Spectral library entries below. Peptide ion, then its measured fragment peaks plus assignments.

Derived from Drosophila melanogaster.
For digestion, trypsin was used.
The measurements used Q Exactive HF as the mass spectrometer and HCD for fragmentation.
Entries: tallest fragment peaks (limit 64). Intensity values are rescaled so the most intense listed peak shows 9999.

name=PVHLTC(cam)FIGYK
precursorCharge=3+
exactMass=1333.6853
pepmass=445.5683
          mz    rel. int.   assignment
======================================
     102.092         1093
     110.072         2486   immonium H
     116.017          295
     120.081         4660   immonium F
     129.102         1608       y1-H2O
     130.086         1992       y1-NH3
     133.043         1598 immonium C(cam)
     136.076         2308   immonium Y
     147.113         2459           y1
     149.045         1950
     167.056         1083
     169.133          301           a2
     193.097          792
     218.860         1611
     218.888         1391
     220.107          180
     223.154          186   int. HL-CO
     225.042          496
     233.166          518   int. FI-CO
     237.135          491      int. VH
     251.150          597      int. HL
     251.660          312
     261.161          211      int. FI
     265.130          562
     265.657          860     b5-H2O^2
     273.987          172
     274.274          159
     274.663          665         b5^2
     280.111          249
     292.163          225       y2-H2O
     300.166          257
     310.176          897           y2
     318.181          312     int. FIG
     321.136          274
     324.987          316
     326.173          183
     331.675          164
     334.187         2378           b3
     340.681          273
     341.018         2468
     341.188          272
     342.999          273
     354.676          172         b6^2
     359.028         9999
     359.080          291
     367.198         3059           y3
     378.213          612
     429.089          225
     437.720          175
     447.271          664           b4
     453.246          160
     480.281         1952           y4
     530.306          878       b5-H2O
     548.322          568           b5
     577.260          161
     583.324          299
     627.350          909           y5
     690.341          510       b6-H2O
     708.351          947           b6
     764.406          164
     787.380          715           y6
     855.423          308           b7
     888.434          214           y7
    1001.507          163           y8
Chance of being right: 0.99

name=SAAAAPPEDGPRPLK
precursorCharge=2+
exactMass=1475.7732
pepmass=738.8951
          mz    rel. int.   assignment
======================================
     102.056          299   immonium E
     110.072          785
     115.087         1127   int. AA-CO
     122.841          238
     126.219          216
     129.102          265       y1-H2O
     131.082          600           a2
     136.076          660
     141.102          216   int. AP-CO
     143.082         1815      int. AA
     147.113          488           y1
     154.229          229
     159.077         1461           b2
     169.098          576      int. AP
     175.119          518
     185.092          773
     201.088          211
     212.104          939       b3-H2O
     214.119          685     int. AAA
     219.933         2093
     219.958          663
     223.156          253
     230.114         3491           b3
     235.119          778
     256.130         1338
     259.092          603
     272.124          840
     273.156          611           a4
     283.140         2351       b4-H2O
     285.133          213
     301.150         3759           b4
     309.157          224
     326.182          270
     327.166         1023
     344.192          630           a5
     354.177         1122       b5-H2O
     372.187         1570           b5
     399.206          782
     401.168          284
     439.184          998    int. PPED
     489.256          781
     504.778         1248         y9^2
     519.173          251
     539.331          290
     544.300          510    y10-H2O^2
     546.269          262
     553.304         7826        y10^2
     563.293         3061
     588.823          754        y11^2
     667.427         4470           y6
     782.449          258           y7
     797.406         4296
     911.497          230           y8
     913.420          251
     977.498          539
    1008.550         1953           y9
    1075.497          253
    1076.508          466
    1087.594          461      y10-H2O
    1088.581          264      y10-NH3
    1105.602         9999          y10
    1176.646         1327          y11
    1177.630          691
    1247.675          457          y12
Chance of being right: 0.99

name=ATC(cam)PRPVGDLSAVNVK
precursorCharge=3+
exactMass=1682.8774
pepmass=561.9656
          mz    rel. int.   assignment
======================================
     120.081         1528
     127.087          727
     129.066          857
     129.103         4079       y1-H2O
     130.086         3266       y1-NH3
     131.082         1982
     133.043         5839 immonium C(cam)
     136.076         2876
     145.076         1517
     145.097         3894           a2
     147.113         5380           y1
     155.082         1452       b2-H2O
     159.077          806
     159.091         1417
     171.149          743
     173.092         1994           b2
     175.119         2127
     180.101          855
     186.124          842
     197.129          869
     199.087          760
     199.180          719
     201.123         5507
     203.103         2201
     214.119         1643
     218.526         9999
     229.119         2301
     231.097          808
     246.181         1506           y2
     274.186          825
     288.204          719
     314.112         1675
     315.114         3195       b3-H2O
     343.196          845       y3-NH3
     360.224         2822           y3
     459.294         2157           y4
     473.245          712
     482.740          799
     530.330         2168           y5
     595.283         1582
     617.360         4624           y6
     622.332         2281  int. PRPVGD
     676.390         9096        y13^2
     694.377         1748
     730.444         1932           y7
     752.350         2751
     756.407         4047        y14^2
     782.358         2622
     808.423         1924
     809.402         1361
     815.428          797
     845.335         3447
     880.419         1804
     891.495         1498
     896.437         8290
     902.492          837           y9
     923.461         1777
     954.446         3366           b9
    1025.484         2281
    1106.581          749
    1107.582          795
    1152.582          792
    1719.027          926
    1719.570         2851
Chance of being right: 0.99